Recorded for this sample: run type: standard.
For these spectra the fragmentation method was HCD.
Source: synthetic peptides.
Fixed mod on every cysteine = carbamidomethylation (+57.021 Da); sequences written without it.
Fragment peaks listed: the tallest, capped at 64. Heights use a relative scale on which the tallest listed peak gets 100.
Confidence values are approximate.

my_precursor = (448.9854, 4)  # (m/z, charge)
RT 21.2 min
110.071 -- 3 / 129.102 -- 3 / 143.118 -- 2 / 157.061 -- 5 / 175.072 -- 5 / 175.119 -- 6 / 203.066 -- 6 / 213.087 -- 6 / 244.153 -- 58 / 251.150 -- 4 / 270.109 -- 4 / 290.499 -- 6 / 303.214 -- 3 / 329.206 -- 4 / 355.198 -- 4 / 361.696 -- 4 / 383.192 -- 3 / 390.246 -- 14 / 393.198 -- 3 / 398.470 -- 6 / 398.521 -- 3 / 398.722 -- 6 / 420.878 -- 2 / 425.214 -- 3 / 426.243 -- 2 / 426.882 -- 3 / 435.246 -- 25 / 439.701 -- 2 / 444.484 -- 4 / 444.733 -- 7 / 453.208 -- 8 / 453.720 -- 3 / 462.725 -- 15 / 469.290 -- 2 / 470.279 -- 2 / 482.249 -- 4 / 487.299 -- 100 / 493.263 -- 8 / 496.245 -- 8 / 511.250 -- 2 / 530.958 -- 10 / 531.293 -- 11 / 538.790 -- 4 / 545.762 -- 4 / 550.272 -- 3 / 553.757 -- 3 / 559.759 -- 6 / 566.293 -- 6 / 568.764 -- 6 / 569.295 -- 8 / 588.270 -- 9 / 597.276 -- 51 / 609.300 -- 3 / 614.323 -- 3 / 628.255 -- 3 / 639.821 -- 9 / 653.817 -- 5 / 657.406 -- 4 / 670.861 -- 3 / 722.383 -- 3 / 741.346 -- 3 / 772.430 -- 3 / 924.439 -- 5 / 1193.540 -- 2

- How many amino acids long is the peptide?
  The peptide is 16 residues long.

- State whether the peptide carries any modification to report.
  Nope.

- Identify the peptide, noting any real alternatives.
  SDLHIKDDPDGIPSKR
Match probability: 0.99

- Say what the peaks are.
  487.299 y4, 244.153 y4++, 597.276 b11++, 435.246 y8++, 462.725 b8++, 390.246 y3, 531.293 y14+++ M+1, 530.958 y14+++, 588.270 b11-H2O++, 453.208 b4, 569.295 y15+++, 493.263 y13+++, 444.733 prec-NH3++++, 203.066 b2, 175.119 y1, 290.499 y8+++, 566.293 b5, 568.764 b10++, 559.759 b10-H2O++, 398.722 y14++++ M+1, 398.470 y14++++, 213.087 internal DP, 653.817 b12++, 175.072 a2, 924.439 b8, 270.109 internal PDG, 444.484 prec-H2O++++, 329.206 y6++, 355.198 internal GIPS, 251.150 internal LH, 657.406 y6, 550.272 y10++, 453.720 b8-H2O++, 425.214 a4, 110.071 H immonium, 670.861 y12++, 614.323 y11++, 398.521 b11+++, 383.192 internal PDGI, 772.430 y7, 303.214 y2, 1193.540 b11, 511.250 b9++, 469.290 y4-H2O, 426.243 y8-H2O++